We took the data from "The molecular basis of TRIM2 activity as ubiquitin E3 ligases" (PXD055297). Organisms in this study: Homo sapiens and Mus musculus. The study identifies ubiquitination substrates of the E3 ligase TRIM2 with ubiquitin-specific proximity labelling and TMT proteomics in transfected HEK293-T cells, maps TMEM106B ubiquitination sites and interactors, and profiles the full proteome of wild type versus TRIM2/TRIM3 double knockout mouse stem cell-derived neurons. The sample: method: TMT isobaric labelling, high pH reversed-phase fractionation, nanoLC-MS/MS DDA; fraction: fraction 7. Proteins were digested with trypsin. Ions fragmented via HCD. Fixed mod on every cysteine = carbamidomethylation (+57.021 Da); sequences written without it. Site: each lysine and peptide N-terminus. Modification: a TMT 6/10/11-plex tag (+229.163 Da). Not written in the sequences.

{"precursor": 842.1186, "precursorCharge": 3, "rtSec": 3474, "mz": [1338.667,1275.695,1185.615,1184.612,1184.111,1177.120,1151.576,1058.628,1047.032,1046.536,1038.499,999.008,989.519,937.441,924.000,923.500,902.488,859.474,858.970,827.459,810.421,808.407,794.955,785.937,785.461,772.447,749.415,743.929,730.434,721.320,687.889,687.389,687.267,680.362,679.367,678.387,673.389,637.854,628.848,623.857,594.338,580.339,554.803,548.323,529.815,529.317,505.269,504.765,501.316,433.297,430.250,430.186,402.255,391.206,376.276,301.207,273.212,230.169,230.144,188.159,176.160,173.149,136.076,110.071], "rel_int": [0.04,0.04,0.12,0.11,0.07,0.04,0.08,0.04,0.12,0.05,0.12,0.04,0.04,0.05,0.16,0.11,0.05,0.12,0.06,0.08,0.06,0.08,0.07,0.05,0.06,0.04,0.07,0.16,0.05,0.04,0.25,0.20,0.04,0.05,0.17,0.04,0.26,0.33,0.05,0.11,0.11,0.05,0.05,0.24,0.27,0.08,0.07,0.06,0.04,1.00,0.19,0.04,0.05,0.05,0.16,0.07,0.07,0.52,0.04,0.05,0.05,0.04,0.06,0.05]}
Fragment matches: 433.297: y2, 230.169: intact tag, 637.854: b8^2, 529.815: b6^2, 687.889: b9^2 13C, 548.323: y3, 687.389: b9^2, 430.250: b2, 679.367: y4, 743.929: b10^2, 924.000: b13^2 13C, 376.276: y1, 1038.499: y7, 1047.032: b15^2 13C, 859.474: b12^2 13C, 923.500: b13^2, 594.338: b7^2, 529.317: b3, 808.407: y5, 1151.576: y8, 273.212: a1, 301.207: b1, 858.970: b12^2, 937.441: y6, 402.255: a2, 785.937: b11-NH3^2, 628.848: b8-H2O^2, 1046.536: b15^2, 678.387: b9-H2O^2, 1058.628: b6, 989.519: y14-H2O^2
Hits:
* AEVGKDESVITEEMN[Deamidated]GK (prob. 99%)
Modified residues: deamidation on N15
Molecular formula: C99[13C]12H185N22[15N]3O38S
Share of listed intensity explained: 71%
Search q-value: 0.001
Organism: Mus musculus
Neutral mass: 2523.334 Da
Residues whose order the peaks leave open: G4-D6